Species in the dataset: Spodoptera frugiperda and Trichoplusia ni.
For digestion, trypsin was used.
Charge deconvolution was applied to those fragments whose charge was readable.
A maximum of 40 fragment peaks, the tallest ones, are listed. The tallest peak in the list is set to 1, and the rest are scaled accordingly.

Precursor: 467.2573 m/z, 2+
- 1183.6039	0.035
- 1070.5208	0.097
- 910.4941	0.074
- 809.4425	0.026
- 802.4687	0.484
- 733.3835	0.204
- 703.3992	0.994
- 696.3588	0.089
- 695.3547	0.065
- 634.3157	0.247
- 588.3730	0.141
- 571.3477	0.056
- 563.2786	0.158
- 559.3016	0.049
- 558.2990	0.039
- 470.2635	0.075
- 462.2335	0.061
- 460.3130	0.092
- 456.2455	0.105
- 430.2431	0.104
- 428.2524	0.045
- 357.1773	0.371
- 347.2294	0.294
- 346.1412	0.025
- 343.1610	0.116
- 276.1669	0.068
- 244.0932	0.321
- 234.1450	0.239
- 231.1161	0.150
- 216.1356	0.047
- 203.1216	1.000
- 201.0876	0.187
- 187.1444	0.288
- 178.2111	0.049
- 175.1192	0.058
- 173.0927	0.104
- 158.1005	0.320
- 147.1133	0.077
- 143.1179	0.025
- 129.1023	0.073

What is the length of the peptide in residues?
Number of residues: 8.

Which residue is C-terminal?
That is lysine (K).

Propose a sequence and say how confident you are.
1. MVDQIISK 95%

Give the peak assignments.
* 129.10 = y1-H2O
* 147.11 = y1
* 203.12 = a2
* 216.14 = y2-H2O
* 231.12 = b2
* 234.15 = y2
* 244.09 = internal DQ
* 343.16 = internal VDQ
* 346.14 = b3
* 347.23 = y3
* 357.18 = internal DQI
* 456.25 = internal VDQI
* 460.31 = y4
* 470.26 = internal DQII
* 571.35 = y5-NH3
* 588.37 = y5
* 703.40 = y6
* 802.47 = y7